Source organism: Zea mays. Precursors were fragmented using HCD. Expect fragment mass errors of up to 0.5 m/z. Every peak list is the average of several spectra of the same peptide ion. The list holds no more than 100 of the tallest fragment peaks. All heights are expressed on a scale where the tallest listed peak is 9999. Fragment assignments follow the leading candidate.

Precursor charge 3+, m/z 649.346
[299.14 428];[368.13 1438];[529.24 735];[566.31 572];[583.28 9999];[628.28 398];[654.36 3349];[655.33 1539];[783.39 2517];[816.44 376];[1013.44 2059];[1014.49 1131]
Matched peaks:
583.28 → y5
654.36 → y6
783.39 → y7
1013.44 → y9
655.33 → y6 13C
368.13 → y3-NH3
1014.49 → y9 13C
529.24 → b5-H2O
566.31 → y5-NH3
628.28 → b6-H2O
816.44 → b8-H2O
Likeliest peptide: SFLQAVSTVTEEAPTPLR
Confidence: 0.60
Runners-up: something else (prob. 0.40)